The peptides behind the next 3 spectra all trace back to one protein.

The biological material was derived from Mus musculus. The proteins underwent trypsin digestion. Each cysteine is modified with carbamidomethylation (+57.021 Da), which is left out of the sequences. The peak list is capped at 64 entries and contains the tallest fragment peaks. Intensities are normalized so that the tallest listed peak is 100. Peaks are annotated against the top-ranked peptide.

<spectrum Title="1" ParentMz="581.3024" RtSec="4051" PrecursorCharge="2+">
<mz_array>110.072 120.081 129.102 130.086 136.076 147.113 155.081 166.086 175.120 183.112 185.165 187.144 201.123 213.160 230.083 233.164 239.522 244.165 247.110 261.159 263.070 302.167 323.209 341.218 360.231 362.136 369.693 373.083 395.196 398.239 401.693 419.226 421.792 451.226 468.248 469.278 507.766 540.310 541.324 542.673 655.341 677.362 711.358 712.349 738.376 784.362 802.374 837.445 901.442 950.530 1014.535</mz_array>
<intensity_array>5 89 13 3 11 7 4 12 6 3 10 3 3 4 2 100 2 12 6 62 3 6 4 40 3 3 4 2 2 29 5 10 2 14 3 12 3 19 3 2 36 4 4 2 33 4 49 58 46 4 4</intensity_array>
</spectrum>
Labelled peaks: imm. F (120.081), y1-H2O (129.102), y1-NH3 (130.086), y1 (147.113), internal-GP (155.081), internal-LV-CO (185.165), internal-LV (213.160), a2 (233.164), y2 (244.165), internal-VM(+15.99) (247.110), b2 (261.159), internal-M(+15.99)D (263.070), y3-H2O (323.209), y3 (341.218), b3 (360.231), internal-VM(+15.99)D (362.136), y8-CH4SO^2 (369.693), y4 (398.239), y8^2 (401.693), y9-CH4SO^2 (419.226), y9^2 (451.226), y5 (469.278), y10^2 (507.766), y6 (540.310), y7 (655.341), y8-CH4SO (738.376), y8-H2O (784.362), y8 (802.374), y9-CH4SO (837.445), y9 (901.442), y10-CH4SO (950.530), y10 (1014.535)
Potential peptides:
- FLVM(+15.99)DAAGPPK [very high]

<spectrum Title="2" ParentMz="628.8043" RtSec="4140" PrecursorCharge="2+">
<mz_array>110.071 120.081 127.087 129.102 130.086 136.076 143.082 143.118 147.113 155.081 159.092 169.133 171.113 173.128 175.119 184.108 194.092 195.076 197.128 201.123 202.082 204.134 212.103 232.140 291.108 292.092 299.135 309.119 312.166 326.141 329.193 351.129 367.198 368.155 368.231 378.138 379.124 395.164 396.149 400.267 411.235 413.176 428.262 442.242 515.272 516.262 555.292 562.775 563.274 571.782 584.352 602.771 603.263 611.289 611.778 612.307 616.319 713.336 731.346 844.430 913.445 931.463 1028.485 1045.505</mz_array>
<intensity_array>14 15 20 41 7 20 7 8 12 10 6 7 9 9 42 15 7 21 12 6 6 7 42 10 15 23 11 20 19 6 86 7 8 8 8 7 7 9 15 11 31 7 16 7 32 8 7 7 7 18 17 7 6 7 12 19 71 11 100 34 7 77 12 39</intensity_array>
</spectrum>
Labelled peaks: internal-PG-CO (127.087), internal-PG (155.081), imm. W (159.092), internal-SI-CO (173.128), y1 (175.119), a2 (184.108), b2-H2O (194.092), b2-NH3 (195.076), internal-SI (201.123), internal-NS (202.082), b2 (212.103), y2 (232.140), internal-PNS (299.135), b3-NH3 (309.119), y3-NH3 (312.166), y3 (329.193), b4-H2O (395.164), b4-NH3 (396.149), b4 (413.176), y4 (515.272), y10-H2O^2 (562.775), y10-NH3^2 (563.274), y10^2 (571.782), y5 (616.319), y6-H2O (713.336), y6 (731.346), y7 (844.430), y8-H2O (913.445), y8 (931.463), y9-NH3 (1028.485), y9 (1045.505)
Potential peptides:
- NPNSIDTWPGR [very high]

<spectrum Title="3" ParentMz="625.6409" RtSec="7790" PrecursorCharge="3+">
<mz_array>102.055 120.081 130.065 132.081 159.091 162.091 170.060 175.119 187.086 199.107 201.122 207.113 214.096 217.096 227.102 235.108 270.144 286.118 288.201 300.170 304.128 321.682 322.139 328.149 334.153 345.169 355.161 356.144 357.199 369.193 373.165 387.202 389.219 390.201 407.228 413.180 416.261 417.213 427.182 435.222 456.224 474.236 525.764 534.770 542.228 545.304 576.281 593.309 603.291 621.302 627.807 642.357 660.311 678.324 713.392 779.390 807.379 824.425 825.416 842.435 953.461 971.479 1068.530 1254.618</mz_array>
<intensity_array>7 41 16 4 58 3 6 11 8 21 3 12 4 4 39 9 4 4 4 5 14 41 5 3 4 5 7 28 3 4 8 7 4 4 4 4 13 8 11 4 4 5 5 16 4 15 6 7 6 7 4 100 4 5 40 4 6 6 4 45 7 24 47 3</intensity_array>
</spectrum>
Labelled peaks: imm. E (102.055), imm. F (120.081), imm. W (159.091), y1 (175.119), internal-PE-CO (199.107), internal-SL (201.122), a2 (207.113), b2-H2O (217.096), internal-PE (227.102), b2 (235.108), y2 (288.201), internal-LW (300.170), b3-H2O (304.128), y5^2 (321.682), b3 (322.139), internal-WW-CO (345.169), internal-PEQ (355.161), internal-PEE (356.144), y6^2 (357.199), internal-SLW-H2O (369.193), internal-WW (373.165), internal-SLW (387.202), a4 (407.228), internal-WPE (413.180), y3 (416.261), b4-H2O (417.213), internal-PEEA (427.182), b4 (435.222), internal-SSLW (474.236), y9-H2O^2 (525.764), y9^2 (534.770), y4 (545.304), a5 (593.309), b5-H2O (603.291), b5 (621.302), y10^2 (627.807), y5 (642.357), y6 (713.392), a6 (779.390), b6 (807.379), y7-H2O (824.425), y7-NH3 (825.416), y7 (842.435), y8-H2O (953.461), y8 (971.479), y9 (1068.530), y10 (1254.618)
Potential peptides:
- FSSLWWPEEAPEQLR [very high]

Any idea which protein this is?
Uroplakin-3b (Upk3b, Q80YF6).

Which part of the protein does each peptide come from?
FLVMDAAGPPK (156-166), NPNSIDTWPGR (182-192), FSSLWWPEEAPEQLR (223-237).

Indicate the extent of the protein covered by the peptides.
37 of the 275 residues, or 13%.